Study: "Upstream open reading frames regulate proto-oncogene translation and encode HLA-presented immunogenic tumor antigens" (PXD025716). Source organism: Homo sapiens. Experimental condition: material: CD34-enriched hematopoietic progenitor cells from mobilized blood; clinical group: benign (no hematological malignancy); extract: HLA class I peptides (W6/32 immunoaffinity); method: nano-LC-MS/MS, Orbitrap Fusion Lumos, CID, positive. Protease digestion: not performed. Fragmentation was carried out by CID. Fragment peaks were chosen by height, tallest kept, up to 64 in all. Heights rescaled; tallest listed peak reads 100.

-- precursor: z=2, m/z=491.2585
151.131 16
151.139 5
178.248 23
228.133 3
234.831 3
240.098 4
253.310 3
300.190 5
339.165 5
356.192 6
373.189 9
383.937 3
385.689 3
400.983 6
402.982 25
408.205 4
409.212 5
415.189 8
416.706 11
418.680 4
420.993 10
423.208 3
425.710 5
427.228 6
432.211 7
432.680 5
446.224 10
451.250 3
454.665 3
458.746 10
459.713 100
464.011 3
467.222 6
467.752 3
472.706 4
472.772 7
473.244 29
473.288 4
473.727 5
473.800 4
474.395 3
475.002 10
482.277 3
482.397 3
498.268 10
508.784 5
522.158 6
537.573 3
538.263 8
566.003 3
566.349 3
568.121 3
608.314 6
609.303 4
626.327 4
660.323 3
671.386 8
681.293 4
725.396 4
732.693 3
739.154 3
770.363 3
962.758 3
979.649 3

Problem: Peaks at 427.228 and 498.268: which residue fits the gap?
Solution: It works out to 71.040, which fits alanine (A) (residue mass 71.037).

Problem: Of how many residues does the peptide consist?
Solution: Residue count: 9.

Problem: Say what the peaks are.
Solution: 427.228 [y4]; 498.268 [y5 +A]; 725.396 [y7 +VQ]; 356.192 [b3 +QQV]; 626.327 [b6 +QAA]; 425.710 [b8^2 +HS]; 409.212 [y4-H2O]; 240.098 [b2-NH3]; 339.165 [b3-NH3]; 467.222 [b4-NH3]; 538.263 [b5-NH3]; 608.314 [b6-H2O]; 609.303 [b6-NH3]; 373.189 [b7-H2O^2]; 416.706 [b8-H2O^2]

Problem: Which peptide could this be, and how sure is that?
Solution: QQVQAAHSL
Estimated probability: 0.99

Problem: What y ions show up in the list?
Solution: y4, y5 and y7.

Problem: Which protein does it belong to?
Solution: Protein SFI1 homolog (SFI1, A8K8P3), residues 911 to 919.

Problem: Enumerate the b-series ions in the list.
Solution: b3, b6 and b8.

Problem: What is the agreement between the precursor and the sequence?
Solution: m/z calculated: 491.2592. Resulting error: -1.5 ppm.